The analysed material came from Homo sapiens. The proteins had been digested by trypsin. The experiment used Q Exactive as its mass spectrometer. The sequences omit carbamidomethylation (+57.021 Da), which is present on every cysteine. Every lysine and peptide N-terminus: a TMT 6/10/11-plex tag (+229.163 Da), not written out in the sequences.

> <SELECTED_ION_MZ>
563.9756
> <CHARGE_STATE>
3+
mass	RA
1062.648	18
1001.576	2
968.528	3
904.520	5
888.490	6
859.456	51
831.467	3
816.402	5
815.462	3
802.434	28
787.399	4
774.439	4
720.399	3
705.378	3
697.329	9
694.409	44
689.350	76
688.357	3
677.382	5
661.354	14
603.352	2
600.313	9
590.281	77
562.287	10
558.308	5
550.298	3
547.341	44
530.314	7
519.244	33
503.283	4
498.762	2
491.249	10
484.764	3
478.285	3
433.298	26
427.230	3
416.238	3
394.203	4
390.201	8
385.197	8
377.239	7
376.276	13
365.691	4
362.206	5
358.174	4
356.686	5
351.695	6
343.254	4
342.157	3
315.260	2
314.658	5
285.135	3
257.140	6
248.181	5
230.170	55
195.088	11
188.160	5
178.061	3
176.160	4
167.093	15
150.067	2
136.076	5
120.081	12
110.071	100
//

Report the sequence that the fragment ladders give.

The precursor ion at m/z 563.9756 carries charge 3+, so its neutral mass is 1688.905 Da.

y ions: C-terminus first, starting mass water plus a proton (19.018):
y1 376.276: +357.258 = K(+229.16)
y2 433.298: +57.022 = G
y3 547.341: +114.043 = N
y4 694.409: +147.068 = F
y5 831.467: +137.058 = H
y6 888.490: +57.023 = G
y7 1001.576: +113.086 = L/I
MH+ - last y ion: 688.34 = residues not identified by this step

b ladder, starting at 1.007 for a proton, read from the N-terminus:
b1 390.201: +389.194 = C(+57.02) with the terminal +229.16
b2 519.244: +129.043 = E
b3 590.281: +71.037 = A
b4 689.350: +99.069 = V
b5 802.434: +113.084 = L/I
b6 859.456: +57.022 = G

CEAVIGHFNGK is the matched peptide, and its calculated mass is 1688.907 Da. The mass differences alone cannot distinguish L from I.

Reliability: secure
Explained peaks:
imm(H)	110.071
imm(F)	120.081
int GH-CO	167.093
int GH	195.088
tag ion	230.170
int HF-CO	257.140
int HF	285.135
int GHF	342.157
a1	362.206
y1	376.276
b1	390.201
y5^2	416.238
y2	433.298
a2	491.249
b7^2	498.762
b2	519.244
y3-NH3	530.314
y3	547.341
a3	562.287
b3	590.281
a4	661.354
y4-NH3	677.382
b4	689.350
y4	694.409
a5	774.439
b5	802.434
y5	831.467
b6	859.456
y6	888.490
y7	1001.576